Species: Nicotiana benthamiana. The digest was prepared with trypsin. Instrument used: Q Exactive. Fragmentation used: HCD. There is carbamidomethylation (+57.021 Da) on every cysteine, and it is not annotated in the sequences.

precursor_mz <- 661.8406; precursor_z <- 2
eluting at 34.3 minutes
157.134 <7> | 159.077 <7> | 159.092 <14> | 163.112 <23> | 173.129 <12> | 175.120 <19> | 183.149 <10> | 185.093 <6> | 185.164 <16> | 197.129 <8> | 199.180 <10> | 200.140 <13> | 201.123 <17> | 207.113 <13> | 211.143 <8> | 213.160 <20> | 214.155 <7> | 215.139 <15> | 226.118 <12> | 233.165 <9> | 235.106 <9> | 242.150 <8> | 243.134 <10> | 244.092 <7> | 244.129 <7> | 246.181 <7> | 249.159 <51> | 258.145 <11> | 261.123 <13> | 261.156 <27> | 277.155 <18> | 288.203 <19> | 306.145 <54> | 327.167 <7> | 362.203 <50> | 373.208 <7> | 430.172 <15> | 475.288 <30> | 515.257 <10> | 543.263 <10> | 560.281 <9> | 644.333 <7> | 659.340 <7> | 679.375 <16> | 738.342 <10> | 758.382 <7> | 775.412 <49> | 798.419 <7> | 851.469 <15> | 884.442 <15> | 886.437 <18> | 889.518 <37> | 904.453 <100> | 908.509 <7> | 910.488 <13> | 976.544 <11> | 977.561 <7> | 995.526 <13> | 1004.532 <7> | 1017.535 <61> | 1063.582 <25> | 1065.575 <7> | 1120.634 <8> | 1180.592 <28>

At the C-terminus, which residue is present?
Lysine [K].

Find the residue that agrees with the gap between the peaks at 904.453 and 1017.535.
Measured gap 113.082 versus residue mass 113.084: a match to leucine or isoleucine (L/I).

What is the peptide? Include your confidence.
AAYLENWLTNK (prob. 99%)

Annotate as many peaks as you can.
261.16 -> y(2), 362.20 -> y(3), 475.29 -> y(4), 775.41 -> y(6), 904.45 -> y(7), 1017.54 -> y(8), 1180.59 -> y(9), 306.15 -> b(3), 244.13 -> y(2)-17, 758.38 -> y(6)-17, 886.44 -> y(7)-18, 197.13 -> internal-LT-18, 207.11 -> internal-AY-28, 215.14 -> internal-LT, 235.11 -> internal-AY, 243.13 -> internal-LE, 244.09 -> internal-EN, 249.16 -> internal-YL-28, 277.16 -> internal-YL, 430.17 -> internal-ENW, 515.26 -> internal-NWLT, 159.09 -> imm W

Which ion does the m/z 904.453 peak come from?
m/z 904.453 represents y(7), namely the last 7 residues (ENWLTNK), charge 1+.

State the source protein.
Lipoxygenase (9-lox, R4S2V6), residues 75 to 85.